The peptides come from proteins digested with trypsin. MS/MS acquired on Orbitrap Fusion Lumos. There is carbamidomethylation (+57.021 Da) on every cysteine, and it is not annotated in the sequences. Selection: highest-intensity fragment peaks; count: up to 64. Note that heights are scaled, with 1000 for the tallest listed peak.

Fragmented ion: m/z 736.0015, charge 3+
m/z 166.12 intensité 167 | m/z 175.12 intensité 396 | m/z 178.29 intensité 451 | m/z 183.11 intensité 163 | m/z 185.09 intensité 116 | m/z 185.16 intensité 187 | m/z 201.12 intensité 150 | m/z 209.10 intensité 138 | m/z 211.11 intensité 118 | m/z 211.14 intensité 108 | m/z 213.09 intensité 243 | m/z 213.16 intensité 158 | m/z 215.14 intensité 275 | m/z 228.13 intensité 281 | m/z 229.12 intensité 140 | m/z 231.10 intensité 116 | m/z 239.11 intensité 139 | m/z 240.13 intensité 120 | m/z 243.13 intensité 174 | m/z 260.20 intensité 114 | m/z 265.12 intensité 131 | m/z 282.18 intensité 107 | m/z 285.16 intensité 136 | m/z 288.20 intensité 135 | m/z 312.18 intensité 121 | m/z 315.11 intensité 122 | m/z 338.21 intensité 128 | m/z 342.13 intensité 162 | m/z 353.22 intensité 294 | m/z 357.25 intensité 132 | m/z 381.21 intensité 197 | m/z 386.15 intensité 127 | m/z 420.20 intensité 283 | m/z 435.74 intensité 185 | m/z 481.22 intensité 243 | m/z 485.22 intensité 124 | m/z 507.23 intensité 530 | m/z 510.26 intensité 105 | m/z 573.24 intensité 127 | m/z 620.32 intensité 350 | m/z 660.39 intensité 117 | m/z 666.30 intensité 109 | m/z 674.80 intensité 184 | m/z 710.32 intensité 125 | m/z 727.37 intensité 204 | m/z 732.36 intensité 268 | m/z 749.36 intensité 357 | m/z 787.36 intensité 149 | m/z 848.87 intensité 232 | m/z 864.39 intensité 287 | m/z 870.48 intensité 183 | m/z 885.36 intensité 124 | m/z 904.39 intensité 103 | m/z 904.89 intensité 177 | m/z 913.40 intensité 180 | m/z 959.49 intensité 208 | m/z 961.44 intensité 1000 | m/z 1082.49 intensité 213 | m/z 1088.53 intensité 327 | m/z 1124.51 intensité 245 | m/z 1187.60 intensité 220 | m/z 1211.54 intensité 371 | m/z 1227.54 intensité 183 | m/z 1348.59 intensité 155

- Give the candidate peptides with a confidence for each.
  (pyro)-QVGLENYAHSYPDELSGGMR
Match probability: 0.99
Alternative assignments: none in contention

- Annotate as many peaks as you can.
  961.44 y9; 507.23 y5; 175.12 y1; 1211.54 y11; 749.36 y7; 620.32 y6; 353.22 a4; 864.39 y8; 420.20 y4; 215.14 internal LE-CO; 1124.51 y10; 213.09 internal PD; 481.22 y9++; 848.87 y15++; 1082.49 b10; 381.21 b4; 674.80 y12++; 1227.54 b11-H2O; 913.40 y16++; 904.89 y16-NH3++; 243.13 internal LE; 183.11 a2; 342.13 internal PDE; 1348.59 y12; 201.12 internal LS; 787.36 b7; 209.10 internal AH; 710.32 y13++; 240.13 a3; 211.11 b2; 185.09 internal PD-CO; 510.26 b5; 904.39 y16-H2O++

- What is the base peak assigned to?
  The ion y9 gives the peak at m/z 961.44; it corresponds to the last 9 residues (PDELSGGMR), charge 1+.

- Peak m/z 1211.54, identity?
  The annotation at m/z 1211.54 is y11, which stands for the last 11 residues (SYPDELSGGMR), charge 1+.

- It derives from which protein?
  Glycine betaine/proline betaine transport system ATP-binding protein ProV (proV, P14175), residues 151 to 170.